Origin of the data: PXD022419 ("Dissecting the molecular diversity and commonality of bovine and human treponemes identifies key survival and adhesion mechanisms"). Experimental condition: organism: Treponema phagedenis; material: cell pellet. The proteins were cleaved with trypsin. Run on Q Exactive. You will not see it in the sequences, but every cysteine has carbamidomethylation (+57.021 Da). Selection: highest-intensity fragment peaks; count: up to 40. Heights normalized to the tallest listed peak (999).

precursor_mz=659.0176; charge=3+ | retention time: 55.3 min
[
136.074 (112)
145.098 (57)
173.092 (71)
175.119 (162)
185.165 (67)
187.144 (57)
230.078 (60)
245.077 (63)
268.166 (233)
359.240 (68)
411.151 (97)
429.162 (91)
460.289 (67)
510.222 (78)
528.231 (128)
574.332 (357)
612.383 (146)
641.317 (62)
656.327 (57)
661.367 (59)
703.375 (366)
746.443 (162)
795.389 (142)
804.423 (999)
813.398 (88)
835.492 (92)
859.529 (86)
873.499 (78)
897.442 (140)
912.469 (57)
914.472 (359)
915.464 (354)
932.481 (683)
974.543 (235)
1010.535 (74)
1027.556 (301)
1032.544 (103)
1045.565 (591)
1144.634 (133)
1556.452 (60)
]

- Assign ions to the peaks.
  a(2)+ 145.10; b(2)+ 173.09; y(1)+ 175.12; internal DE 245.08; b(3)-H2O+ 268.17; y(3)+ 359.24; y(4)+ 460.29; y(5)+ 574.33; y(6)+ 703.38; y(7)+ 804.42; b(8)-H2O+ 813.40; b(9)-H2O+ 912.47; y(8)-H2O+ 914.47; y(8)+ 932.48; y(9)-H2O+ 1027.56; y(9)+ 1045.57; y(10)+ 1144.63

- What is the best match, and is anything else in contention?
  ATIVDETTVLQTENTAIR [0.99]
Probably co-isolated: NDITNFPIINR, charge 2, m/z 658.85; its peaks: b(2)+ 230.08; y(5)+ 612.38; y(7)+ 873.50; b(8)+ 915.46; y(8)+ 974.54